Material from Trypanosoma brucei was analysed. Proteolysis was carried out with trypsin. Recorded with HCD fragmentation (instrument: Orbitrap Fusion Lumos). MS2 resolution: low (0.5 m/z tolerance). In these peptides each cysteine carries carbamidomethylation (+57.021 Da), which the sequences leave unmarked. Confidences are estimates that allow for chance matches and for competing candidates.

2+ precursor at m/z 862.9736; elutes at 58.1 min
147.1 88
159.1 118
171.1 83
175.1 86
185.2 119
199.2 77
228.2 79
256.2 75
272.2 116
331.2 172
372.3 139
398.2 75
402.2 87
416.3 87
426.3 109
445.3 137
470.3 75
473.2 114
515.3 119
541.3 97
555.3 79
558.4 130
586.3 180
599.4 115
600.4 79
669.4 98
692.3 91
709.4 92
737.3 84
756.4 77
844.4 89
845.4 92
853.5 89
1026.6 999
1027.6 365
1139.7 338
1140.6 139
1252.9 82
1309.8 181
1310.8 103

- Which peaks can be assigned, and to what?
  175.1 y1, 272.2 y2, 599.4 y5, 1026.6 y9, 1139.7 y10, 1252.9 y11, 1309.8 y12, 185.2 b2, 256.2 b3, 416.3 b4, 473.2 b5, 586.3 b6, 398.2 b4-H2O, 228.2 a3, 445.3 a5, 558.4 a6, 1027.6 y9 isotope, 1140.6 y10 isotope, 1310.8 y12 isotope

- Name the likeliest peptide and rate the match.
  LAACGIIPTNDITLPR
Chance of being right: 99%

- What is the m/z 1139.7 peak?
  The annotation at m/z 1139.7 is y10, which stands for the last 10 residues (IPTNDITLPR), charge 1+.

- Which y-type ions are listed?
  y1, y2, y5, y9, y10, y11 and y12.

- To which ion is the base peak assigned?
  m/z 1026.6 corresponds to y9, i.e. the last 9 residues (PTNDITLPR), charge 1+.